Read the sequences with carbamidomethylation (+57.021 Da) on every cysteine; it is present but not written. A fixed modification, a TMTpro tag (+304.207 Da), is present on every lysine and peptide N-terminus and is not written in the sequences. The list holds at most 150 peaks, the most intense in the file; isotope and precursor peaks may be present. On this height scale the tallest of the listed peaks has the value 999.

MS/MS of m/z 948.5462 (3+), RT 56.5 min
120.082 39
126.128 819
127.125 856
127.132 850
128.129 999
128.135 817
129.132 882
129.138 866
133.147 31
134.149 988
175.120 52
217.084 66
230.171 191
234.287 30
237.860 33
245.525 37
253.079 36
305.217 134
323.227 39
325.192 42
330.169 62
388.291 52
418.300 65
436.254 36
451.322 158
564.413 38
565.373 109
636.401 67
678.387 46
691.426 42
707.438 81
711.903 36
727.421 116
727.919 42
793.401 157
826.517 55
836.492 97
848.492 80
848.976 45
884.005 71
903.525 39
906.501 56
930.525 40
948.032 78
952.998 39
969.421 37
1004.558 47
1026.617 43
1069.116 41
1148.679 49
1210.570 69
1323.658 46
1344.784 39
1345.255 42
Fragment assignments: 126.13 [tag reporter], 127.13 [tag reporter], 127.13 [tag reporter], 128.13 [tag reporter], 128.14 [tag reporter], 129.13 [tag reporter], 129.14 [tag reporter], 133.15 [tag reporter], 134.15 [tag reporter], 305.22 [tag ion], 436.25 [b1], 451.32 [y1], 565.37 [y2], 636.40 [y3], 678.39 [b3], 707.44 [y4], 727.42 [b7++], 727.92 [b7++ iso1], 793.40 [b4], 836.49 [y5], 848.49 [b9++], 884.01 [b10++], 906.50 [b5], 1004.56 [b12++], 1069.12 [b13++], 1148.68 [y8]
Candidate: MEIDLKDLEAQIEAANK [very high]
PTMs: only the fixed ones
Chemical formula: C106[13C]21H214N24[15N]6O39S
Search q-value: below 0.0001
Protein match: Myosin-10 (Myh10, Q61879)
Location: 1622-1638
Stretches of unproven order: E2-I3, K6-D7, L8-E9, Q11-I12

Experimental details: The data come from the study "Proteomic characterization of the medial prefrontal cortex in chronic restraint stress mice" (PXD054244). The sample analysed here came from Mus musculus. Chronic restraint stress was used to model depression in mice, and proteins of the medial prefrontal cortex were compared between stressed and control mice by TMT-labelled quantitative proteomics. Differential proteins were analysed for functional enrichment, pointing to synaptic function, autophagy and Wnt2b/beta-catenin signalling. Peptides were produced with trypsin as the protease. The instrument in this experiment was Orbitrap Fusion Lumos.